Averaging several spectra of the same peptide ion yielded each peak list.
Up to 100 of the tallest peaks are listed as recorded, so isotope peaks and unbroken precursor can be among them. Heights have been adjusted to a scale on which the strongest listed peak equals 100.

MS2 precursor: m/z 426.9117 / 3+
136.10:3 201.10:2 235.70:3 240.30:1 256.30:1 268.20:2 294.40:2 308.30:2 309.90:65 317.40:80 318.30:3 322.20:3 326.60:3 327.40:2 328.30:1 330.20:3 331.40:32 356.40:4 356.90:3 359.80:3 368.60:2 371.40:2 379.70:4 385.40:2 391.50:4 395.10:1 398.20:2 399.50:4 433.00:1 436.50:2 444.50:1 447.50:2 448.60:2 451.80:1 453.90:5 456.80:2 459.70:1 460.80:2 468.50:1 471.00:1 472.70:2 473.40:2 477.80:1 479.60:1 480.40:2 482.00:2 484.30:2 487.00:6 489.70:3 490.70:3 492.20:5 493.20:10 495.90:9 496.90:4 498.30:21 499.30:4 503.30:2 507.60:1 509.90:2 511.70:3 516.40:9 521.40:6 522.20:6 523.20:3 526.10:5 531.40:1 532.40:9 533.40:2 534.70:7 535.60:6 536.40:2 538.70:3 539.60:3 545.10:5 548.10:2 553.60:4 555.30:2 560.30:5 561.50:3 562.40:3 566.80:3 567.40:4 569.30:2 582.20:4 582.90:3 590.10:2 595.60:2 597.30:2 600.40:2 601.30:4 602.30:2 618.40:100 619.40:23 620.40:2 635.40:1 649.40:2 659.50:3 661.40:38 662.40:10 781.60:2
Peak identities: 136.10 is immonium Y, 309.90 is y5^2, 331.40 is b5^2, 493.20 is b8^2, 498.30 is b4, 499.30 is b4 13C, 521.40 is y4, 618.40 is y5, 619.40 is y5 13C, 661.40 is b5, 662.40 is b5 13C
Top candidate: VRELYPNIFK
Confidence in the match: 0.99
Other contenders: none
PTMs: none
Theoretical neutral mass: 1277.7132 Da
Bond coverage: 4 of 9
Protein: Uncharacterized carboxypeptidase C24C9.08 (SPAC24C9.08, O13968)

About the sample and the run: This one is from Schizosaccharomyces pombe. Acquired with CID fragmentation. Fragment m/z values are accurate only to about 0.5.